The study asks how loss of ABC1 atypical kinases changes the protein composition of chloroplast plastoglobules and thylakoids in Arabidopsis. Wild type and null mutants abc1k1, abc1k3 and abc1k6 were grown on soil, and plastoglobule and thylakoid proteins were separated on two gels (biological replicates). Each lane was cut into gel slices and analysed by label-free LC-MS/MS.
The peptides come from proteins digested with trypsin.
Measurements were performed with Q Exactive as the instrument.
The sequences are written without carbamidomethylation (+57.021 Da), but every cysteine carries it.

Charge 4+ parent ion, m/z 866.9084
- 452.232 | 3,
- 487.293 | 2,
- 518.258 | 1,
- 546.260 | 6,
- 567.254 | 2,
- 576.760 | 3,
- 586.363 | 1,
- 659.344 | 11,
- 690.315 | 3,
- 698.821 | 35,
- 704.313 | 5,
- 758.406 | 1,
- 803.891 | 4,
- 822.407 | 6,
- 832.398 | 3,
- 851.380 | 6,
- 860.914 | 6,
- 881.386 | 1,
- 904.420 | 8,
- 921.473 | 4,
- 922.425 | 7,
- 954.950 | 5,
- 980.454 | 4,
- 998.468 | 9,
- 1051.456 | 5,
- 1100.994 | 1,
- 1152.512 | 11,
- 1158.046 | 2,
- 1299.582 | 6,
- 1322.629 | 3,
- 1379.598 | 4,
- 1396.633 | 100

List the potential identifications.
YGDPLIYVTENGFSTSGGPIPFTEAFHDYNR (prob. 0.99)

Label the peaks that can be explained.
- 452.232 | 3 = y3,
- 487.293 | 2 = int(PLIY),
- 518.258 | 1 = unknown,
- 546.260 | 6 = b5,
- 567.254 | 2 = y4,
- 576.760 | 3 = y9++,
- 586.363 | 1 = int(PLIYV),
- 659.344 | 11 = b6,
- 690.315 | 3 = y11-NH3++,
- 698.821 | 35 = y11++,
- 704.313 | 5 = y5,
- 758.406 | 1 = unknown,
- 803.891 | 4 = y13++,
- 822.407 | 6 = b7,
- 832.398 | 3 = y14++,
- 851.380 | 6 = y6,
- 860.914 | 6 = y15++,
- 881.386 | 1 = unknown,
- 904.420 | 8 = y16++,
- 921.473 | 4 = b8,
- 922.425 | 7 = y7,
- 954.950 | 5 = y17++,
- 980.454 | 4 = unknown,
- 998.468 | 9 = y18++,
- 1051.456 | 5 = y8,
- 1100.994 | 1 = unknown,
- 1152.512 | 11 = y9,
- 1158.046 | 2 = unknown,
- 1299.582 | 6 = y10,
- 1322.629 | 3 = b12,
- 1379.598 | 4 = y11-NH3,
- 1396.633 | 100 = y11